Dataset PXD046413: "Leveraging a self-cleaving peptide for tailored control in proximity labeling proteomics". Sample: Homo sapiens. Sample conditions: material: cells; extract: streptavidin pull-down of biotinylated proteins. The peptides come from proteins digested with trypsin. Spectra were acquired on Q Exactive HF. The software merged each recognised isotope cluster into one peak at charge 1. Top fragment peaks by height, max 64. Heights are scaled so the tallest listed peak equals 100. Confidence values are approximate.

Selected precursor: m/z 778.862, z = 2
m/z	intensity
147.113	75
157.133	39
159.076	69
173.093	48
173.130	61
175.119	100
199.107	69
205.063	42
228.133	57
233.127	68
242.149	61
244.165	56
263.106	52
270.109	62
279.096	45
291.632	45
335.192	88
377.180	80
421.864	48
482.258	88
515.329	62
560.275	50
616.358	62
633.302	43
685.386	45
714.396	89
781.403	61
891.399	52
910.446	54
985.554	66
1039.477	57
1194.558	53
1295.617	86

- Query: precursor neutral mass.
  Subtract 1.00728 from the m/z and multiply the result by 2: 1555.709 Da.

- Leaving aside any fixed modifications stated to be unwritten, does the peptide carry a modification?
  Yes, list oxidation on M4.

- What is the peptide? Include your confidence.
  LAGM[Oxidation]EEEDLAFSTK (almost certain, 99%)

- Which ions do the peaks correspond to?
  147.113 = y1; 335.192 = y3; 482.258 = y4; 781.403 = y7; 910.446 = y8; 1039.477 = y9; 242.149 = b3; 157.133 = a2

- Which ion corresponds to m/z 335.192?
  At m/z 335.192: y3, corresponding to the last 3 residues (STK), charge 1+.

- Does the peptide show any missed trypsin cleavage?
  None were missed.

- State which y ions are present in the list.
  y1, y3, y4, y7, y8 and y9.

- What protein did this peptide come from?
  General transcription and DNA repair factor IIH helicase/translocase subunit XPB (ERCC3, P19447), residues 693 to 706.